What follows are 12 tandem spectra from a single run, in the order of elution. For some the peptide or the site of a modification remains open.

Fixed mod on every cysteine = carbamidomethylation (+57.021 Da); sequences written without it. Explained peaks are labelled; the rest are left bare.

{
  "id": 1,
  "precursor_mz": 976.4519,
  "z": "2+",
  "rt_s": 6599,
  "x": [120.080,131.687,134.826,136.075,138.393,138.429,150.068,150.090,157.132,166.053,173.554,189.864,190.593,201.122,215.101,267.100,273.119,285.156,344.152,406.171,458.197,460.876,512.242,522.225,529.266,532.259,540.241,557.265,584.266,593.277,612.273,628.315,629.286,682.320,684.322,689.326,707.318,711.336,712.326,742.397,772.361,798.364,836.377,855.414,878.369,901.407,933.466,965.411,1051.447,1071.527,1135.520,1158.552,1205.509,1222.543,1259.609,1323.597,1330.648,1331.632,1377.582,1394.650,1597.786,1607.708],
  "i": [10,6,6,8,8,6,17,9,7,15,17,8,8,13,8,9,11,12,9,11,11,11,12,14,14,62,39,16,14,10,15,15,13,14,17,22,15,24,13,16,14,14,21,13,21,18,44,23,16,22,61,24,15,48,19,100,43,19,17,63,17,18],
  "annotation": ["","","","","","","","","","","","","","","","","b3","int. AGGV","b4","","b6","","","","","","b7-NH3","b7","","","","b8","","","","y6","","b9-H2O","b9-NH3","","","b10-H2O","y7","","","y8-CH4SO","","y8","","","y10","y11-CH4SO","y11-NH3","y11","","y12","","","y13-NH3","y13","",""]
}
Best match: ASNAGGVATSGLEM(ox)QQNSGR selected as M+1 - firm, 99%
Modifications: oxidation on M14
Chemical formula: C75H127N27O32S
Theoretical neutral mass: 1949.8861 Da
Bond coverage: 10 of 19
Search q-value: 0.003
Order not fixed by the main ion series: A1-N3, G11-L12, Q15-R20

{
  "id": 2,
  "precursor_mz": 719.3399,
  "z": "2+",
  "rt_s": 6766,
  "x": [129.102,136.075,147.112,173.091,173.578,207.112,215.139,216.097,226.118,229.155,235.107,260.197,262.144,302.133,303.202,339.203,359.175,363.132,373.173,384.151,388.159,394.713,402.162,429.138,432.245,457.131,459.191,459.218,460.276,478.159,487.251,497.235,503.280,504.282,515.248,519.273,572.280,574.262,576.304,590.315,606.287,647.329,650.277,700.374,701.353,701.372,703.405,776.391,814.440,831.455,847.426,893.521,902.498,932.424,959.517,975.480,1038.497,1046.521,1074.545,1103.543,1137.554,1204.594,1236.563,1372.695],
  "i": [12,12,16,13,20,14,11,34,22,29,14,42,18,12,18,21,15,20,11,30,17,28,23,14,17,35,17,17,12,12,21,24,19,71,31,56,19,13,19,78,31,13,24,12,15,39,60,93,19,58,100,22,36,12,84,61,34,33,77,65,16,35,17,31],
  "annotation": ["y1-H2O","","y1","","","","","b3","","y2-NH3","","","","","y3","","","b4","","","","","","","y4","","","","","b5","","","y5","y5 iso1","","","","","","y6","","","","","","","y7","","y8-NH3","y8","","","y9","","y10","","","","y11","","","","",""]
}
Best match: SGAM(ox)DGAQLSAEGVK selected as M+1 - firm, 99%
Modifications: oxidation on M4
Chemical formula: C57H97N17O24S
Theoretical neutral mass: 1435.6613 Da
Bond coverage: 11 of 14
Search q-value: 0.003
Species: Schaalia odontolytica
Order not fixed by the main ion series: S1-A3, G13-V14

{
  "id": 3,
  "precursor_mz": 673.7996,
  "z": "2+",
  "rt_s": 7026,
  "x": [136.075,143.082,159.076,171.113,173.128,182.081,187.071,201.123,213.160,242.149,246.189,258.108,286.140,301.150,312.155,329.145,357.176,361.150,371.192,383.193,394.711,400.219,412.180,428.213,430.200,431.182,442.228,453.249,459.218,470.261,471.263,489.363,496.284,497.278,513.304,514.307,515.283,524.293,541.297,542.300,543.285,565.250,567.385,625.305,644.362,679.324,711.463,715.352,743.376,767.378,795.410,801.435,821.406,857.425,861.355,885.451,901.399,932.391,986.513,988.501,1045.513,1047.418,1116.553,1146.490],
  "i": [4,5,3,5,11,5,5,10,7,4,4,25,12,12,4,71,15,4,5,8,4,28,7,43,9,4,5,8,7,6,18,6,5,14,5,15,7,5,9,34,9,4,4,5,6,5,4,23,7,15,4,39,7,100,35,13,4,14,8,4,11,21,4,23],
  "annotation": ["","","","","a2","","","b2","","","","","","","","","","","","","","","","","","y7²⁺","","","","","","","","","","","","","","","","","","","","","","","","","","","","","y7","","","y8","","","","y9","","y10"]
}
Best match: TVVDAPESDEER - tentative, 40% or other - tentative, 60%

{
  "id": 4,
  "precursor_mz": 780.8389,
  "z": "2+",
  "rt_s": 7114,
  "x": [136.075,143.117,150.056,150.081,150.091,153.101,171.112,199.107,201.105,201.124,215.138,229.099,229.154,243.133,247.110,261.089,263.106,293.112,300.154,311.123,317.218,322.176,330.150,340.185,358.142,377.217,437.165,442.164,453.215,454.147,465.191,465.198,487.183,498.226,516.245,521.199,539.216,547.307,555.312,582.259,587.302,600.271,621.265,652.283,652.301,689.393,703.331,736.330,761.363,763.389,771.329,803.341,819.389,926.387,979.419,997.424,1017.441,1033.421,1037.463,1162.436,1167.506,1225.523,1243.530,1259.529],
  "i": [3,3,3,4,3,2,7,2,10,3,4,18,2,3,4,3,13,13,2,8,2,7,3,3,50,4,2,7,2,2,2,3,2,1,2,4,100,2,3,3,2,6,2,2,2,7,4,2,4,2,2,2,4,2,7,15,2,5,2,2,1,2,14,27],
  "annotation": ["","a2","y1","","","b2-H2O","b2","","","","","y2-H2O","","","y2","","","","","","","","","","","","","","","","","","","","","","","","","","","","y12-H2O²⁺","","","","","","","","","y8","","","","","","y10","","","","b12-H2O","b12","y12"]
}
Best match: VAMPETESSGH(ox)TAPM - speculative, 35% or VAM(ox)PETESSGHTAPM - speculative, 10% or other - tentative, 55%
The site of the modification is ambiguous.

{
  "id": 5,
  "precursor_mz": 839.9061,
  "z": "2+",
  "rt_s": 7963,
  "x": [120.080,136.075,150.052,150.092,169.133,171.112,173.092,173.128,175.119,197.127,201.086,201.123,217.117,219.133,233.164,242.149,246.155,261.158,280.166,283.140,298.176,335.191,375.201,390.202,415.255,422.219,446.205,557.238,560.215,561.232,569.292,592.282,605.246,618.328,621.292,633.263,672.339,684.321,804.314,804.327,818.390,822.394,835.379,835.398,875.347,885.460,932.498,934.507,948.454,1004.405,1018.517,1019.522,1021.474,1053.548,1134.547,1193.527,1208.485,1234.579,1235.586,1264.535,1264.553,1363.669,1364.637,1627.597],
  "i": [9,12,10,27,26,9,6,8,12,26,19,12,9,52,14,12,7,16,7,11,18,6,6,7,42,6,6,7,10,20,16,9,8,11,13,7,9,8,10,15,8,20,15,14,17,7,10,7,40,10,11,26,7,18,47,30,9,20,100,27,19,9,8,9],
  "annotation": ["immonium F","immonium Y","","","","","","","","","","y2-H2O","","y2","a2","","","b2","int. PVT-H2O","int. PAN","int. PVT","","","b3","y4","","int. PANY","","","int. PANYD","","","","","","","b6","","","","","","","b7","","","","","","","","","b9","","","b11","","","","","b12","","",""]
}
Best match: LFEPANYDAGDAPVTV - firm, 99%
Modifications: none
Chemical formula: C76H111N17O26
Theoretical neutral mass: 1677.7886 Da
Precursor mass error: +5.4 ppm
Bond coverage: 8 of 15
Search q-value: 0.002
Order not fixed by the main ion series: L1-F2, P4-N6, D8-A9, G10-D11, P13-V14, T15-V16

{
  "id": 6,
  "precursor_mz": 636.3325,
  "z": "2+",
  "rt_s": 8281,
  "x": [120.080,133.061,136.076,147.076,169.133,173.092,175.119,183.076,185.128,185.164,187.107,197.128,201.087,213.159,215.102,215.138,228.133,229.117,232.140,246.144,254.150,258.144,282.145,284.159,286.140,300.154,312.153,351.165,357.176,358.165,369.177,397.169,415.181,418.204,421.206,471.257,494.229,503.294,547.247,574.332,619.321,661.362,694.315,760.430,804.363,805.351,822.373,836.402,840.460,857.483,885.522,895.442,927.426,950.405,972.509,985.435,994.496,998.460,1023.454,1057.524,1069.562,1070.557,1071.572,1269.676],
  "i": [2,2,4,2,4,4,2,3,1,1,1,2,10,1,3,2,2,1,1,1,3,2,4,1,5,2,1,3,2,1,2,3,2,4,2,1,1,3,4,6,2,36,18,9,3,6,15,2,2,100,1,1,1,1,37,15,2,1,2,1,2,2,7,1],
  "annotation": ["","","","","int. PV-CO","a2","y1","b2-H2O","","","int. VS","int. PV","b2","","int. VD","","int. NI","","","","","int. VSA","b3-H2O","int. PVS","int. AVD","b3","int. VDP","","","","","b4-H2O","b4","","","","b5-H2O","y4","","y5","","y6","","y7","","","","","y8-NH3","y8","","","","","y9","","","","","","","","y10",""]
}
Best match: EAVDPVSATNIR - firm, 99%
Modifications: none
Chemical formula: C53H90N16O20
Theoretical neutral mass: 1270.6517 Da
Precursor mass error: -1.0 ppm
Bond coverage: 8 of 11
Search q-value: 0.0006
Order not fixed by the main ion series: E1-A2, T9-I11

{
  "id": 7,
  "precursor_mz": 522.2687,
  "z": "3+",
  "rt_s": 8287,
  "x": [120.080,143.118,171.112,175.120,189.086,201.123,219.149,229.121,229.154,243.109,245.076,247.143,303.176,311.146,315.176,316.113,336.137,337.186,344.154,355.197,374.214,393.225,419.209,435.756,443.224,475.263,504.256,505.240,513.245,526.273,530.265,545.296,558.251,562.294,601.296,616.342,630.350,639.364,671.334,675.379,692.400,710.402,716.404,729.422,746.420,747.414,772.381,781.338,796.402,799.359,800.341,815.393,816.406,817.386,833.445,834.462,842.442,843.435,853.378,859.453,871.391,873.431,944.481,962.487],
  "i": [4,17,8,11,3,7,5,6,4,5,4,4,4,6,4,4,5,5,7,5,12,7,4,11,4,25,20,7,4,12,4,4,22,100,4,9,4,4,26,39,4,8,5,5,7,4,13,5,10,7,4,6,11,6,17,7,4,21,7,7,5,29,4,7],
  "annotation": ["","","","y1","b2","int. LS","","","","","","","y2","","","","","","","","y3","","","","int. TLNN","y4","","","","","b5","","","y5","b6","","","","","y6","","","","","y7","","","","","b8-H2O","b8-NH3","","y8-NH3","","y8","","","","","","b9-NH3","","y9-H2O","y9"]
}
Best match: STLNNAESALSTAQR selected as M+2 - firm, 99%
Modifications: none
Chemical formula: C62H107N21O26
Theoretical neutral mass: 1561.7696 Da
Bond coverage: 11 of 14
Species: Schaalia odontolytica
Order not fixed by the main ion series: S1-T2, L3-N5

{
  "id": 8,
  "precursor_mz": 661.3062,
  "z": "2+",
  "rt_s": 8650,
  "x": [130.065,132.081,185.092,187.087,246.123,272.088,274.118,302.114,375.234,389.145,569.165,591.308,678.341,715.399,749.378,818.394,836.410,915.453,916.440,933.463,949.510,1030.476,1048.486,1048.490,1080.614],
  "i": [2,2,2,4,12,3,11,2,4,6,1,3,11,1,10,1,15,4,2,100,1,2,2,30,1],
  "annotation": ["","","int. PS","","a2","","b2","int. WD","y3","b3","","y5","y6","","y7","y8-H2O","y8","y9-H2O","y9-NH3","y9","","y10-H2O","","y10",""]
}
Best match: SWDPSASTDSLR - firm, 99%
Modifications: none
Chemical formula: C55H84N16O22
Theoretical neutral mass: 1320.5946 Da
Precursor mass error: +2.4 ppm
Bond coverage: 7 of 11
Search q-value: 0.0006
Order not fixed by the main ion series: S1-W2, T8-D9, S10-R12

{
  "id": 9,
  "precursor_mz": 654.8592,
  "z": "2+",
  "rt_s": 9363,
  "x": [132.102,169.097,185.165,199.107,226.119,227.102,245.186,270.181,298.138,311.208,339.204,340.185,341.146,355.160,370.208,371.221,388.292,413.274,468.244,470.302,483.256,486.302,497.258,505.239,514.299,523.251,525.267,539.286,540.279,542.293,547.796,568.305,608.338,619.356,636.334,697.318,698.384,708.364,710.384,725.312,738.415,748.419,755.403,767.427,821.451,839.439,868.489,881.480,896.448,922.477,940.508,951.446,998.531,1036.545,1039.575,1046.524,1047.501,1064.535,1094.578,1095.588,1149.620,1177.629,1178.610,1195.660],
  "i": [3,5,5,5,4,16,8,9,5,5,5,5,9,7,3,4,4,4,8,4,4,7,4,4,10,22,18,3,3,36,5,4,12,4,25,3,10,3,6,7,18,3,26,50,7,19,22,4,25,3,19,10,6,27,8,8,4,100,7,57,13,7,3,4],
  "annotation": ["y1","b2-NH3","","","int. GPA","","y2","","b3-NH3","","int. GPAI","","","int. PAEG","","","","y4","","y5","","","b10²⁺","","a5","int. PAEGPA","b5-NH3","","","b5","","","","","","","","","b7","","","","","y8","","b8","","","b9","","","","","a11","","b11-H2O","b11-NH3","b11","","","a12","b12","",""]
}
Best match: GKENIPAEGPAIL - firm, 99%
Modifications: none
Chemical formula: C58H97N15O19
Theoretical neutral mass: 1307.7085 Da
Precursor mass error: -3.6 ppm
Bond coverage: 7 of 12
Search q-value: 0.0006
Order not fixed by the main ion series: G1-I5, P6-A7

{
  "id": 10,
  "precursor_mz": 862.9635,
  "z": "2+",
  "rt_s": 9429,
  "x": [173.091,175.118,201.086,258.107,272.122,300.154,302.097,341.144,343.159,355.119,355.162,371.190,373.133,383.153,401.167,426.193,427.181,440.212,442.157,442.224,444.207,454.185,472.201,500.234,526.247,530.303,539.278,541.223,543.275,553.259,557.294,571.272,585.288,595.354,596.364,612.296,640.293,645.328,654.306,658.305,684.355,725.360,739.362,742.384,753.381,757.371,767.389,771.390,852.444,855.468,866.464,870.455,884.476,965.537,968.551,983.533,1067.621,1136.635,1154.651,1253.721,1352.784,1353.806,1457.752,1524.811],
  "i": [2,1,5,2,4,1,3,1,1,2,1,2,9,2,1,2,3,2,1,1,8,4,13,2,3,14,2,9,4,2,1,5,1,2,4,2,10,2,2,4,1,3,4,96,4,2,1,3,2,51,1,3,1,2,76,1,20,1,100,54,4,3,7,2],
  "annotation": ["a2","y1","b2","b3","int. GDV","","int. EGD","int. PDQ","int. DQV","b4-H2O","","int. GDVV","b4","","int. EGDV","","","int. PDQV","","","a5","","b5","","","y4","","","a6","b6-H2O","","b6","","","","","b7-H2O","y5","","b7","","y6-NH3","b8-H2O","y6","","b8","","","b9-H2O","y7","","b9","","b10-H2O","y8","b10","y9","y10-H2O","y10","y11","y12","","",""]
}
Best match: AEGDVVSVLLPDQVQR - firm, 99%
Modifications: none
Chemical formula: C74H125N21O26
Theoretical neutral mass: 1723.9105 Da
Precursor mass error: +1.1 ppm
Bond coverage: 12 of 15
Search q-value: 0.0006
Species: Schaalia odontolytica
Order not fixed by the main ion series: A1-E2, Q13-Q15

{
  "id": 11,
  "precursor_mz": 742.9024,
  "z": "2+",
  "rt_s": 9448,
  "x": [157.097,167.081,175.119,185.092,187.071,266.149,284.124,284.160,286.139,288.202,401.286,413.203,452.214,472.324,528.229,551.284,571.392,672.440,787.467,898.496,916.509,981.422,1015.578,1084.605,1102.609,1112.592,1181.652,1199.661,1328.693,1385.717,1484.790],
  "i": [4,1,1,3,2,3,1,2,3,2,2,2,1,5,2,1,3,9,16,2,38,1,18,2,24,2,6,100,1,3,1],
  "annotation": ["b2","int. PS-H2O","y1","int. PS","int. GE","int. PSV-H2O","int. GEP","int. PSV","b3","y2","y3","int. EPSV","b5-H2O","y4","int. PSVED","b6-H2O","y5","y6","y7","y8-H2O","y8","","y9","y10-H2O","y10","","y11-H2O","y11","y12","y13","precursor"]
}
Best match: VGEPSVEDTVAILR - firm, 99%
Modifications: none
Chemical formula: C64H109N17O23
Theoretical neutral mass: 1483.7882 Da
Precursor mass error: +1.4 ppm
Bond coverage: 13 of 13
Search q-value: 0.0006
Species: Schaalia odontolytica
Order not fixed by the main ion series: none

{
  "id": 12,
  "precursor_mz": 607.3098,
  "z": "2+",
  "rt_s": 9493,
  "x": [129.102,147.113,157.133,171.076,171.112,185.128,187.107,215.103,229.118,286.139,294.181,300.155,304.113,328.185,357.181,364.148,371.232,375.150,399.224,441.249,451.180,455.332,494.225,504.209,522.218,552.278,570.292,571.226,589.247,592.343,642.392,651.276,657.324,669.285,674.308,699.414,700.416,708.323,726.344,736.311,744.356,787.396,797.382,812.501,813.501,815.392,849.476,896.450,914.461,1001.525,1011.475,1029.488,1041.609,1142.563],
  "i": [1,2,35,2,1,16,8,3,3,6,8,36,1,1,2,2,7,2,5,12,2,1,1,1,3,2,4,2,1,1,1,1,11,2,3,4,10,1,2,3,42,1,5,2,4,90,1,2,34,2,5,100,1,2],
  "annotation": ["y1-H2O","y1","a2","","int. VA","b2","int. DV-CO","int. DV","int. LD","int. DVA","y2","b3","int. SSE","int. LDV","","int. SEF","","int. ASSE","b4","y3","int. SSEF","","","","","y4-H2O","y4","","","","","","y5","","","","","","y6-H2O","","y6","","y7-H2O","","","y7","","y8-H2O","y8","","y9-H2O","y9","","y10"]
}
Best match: ALDVASSEFFK - firm, 99%
Modifications: none
Chemical formula: C56H84N12O18
Theoretical neutral mass: 1212.6027 Da
Precursor mass error: +2.0 ppm
Bond coverage: 10 of 10
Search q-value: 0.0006
Species: Schaalia odontolytica
Order not fixed by the main ion series: none

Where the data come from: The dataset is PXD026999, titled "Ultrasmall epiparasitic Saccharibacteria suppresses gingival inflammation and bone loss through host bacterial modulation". Sample from Schaalia odontolytica. Cells grown 24 h in BHI; SDS boiling, freeze-thaw and washes to purify cell walls; mutanolysin release of cell wall proteins; FASP trypsin digestion; C18 cleanup; nanoLC-MS/MS on Orbitrap Fusion. Sample conditions: material: cell wall; medium: brain heart infusion (BHI) broth; time: 24 h growth; extract: mutanolysin-released cell wall proteins. The enzyme used for digestion was trypsin. The mass spectrometer used for acquisition was Orbitrap Fusion.